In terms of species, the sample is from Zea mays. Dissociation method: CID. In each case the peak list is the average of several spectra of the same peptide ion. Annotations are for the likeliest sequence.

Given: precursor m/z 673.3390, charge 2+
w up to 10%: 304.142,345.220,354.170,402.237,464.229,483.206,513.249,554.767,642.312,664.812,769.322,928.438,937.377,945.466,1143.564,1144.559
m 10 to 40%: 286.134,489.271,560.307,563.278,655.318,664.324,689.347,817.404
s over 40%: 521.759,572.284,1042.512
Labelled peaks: 345.220 = y3 +LGR, 402.237 = y4 +G, 489.271 = y5 +S, 560.307 = y6 +A, 689.347 = y7 +E, 817.404 = y8 +Q, 945.466 = y9 +Q, 1042.512 = y10 +P, 521.759 = y10(2+), 1143.564 = y11 +T, 572.284 = y11(2+), 304.142 = b3 +TTT, 928.438 = y9-NH3, 464.229 = y9-H2O(2+), 513.249 = y10-NH3(2+), 563.278 = y11-H2O(2+), 286.134 = b3-H2O, 769.322 = b7-NH3, 664.324 = prec-H2O(2+), 664.812 = prec-NH3(2+), 354.170 = internal-PQQ, 483.206 = internal-PQQE, 1144.559 = y11 isotope
Proposed peptides:
#1 TTTPQQEASGLGR 99%
PTMs: none
Monoisotopic mass: 1344.6634 Da
Explained intensity: 92%
Backbone bonds with an ion: 9 of 12